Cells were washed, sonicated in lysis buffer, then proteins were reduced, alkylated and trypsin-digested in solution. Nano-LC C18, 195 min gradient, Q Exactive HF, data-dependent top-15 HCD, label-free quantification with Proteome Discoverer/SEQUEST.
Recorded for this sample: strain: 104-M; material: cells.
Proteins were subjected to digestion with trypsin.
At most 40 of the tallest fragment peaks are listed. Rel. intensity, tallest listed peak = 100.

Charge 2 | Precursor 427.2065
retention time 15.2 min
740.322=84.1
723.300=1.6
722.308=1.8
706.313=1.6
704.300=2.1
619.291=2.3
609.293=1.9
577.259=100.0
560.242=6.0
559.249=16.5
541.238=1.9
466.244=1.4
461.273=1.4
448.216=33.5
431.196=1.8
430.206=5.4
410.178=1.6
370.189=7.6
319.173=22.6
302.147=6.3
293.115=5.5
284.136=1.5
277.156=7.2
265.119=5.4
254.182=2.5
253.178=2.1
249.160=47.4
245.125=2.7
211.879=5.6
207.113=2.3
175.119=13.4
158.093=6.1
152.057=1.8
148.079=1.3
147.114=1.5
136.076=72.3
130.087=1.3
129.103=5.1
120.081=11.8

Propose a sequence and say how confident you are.
IYEEGSR
P(correct): 0.99

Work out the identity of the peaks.
136.076: imm. Y; 158.093: y1-NH3; 175.119: y1; 245.125: y2-NH3; 249.160: a2; 265.119: internal YE-CO; 277.156: b2; 293.115: internal YE; 302.147: y3-NH3; 319.173: y3; 430.206: y4-H2O; 448.216: y4; 559.249: y5-H2O; 577.259: y5; 722.308: y6-H2O; 723.300: y6-NH3; 740.322: y6

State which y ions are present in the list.
y1, y3, y4, y5 and y6.

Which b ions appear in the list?
b2.

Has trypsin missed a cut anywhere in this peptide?
No missed cleavages.